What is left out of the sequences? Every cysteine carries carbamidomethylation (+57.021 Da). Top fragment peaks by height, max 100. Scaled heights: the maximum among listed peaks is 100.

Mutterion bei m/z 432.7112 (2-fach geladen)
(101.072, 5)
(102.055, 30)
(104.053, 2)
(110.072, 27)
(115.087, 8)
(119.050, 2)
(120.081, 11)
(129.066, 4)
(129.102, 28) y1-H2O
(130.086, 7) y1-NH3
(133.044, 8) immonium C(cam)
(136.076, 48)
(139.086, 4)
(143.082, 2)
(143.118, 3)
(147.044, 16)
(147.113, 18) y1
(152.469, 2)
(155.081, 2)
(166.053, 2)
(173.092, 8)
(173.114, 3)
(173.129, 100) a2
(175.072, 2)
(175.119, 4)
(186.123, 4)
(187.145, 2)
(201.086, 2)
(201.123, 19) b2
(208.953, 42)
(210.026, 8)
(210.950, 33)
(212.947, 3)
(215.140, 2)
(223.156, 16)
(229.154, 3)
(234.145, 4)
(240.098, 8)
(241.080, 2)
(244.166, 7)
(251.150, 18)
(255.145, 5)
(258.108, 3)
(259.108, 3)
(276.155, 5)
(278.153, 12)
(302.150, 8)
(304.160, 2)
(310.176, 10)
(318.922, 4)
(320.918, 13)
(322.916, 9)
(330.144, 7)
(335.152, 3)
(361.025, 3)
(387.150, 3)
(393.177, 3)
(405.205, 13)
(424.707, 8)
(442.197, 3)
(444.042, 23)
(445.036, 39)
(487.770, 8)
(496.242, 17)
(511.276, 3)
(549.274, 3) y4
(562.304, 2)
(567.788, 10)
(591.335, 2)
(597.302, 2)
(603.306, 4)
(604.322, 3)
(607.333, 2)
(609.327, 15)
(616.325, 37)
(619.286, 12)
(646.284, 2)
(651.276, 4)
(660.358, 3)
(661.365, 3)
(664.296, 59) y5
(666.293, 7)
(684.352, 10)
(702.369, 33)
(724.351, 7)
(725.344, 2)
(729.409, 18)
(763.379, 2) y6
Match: TVDNCKK, 0.50 / LSDSPSMK, 0.05

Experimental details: The biological source of the sample is Homo sapiens. Sample conditions: material: tracheal aspirate; clinical group: intubated premature infant with lung injury. Enzyme used for proteolysis: trypsin. Instrument used: Q Exactive. Fragmentation used: HCD.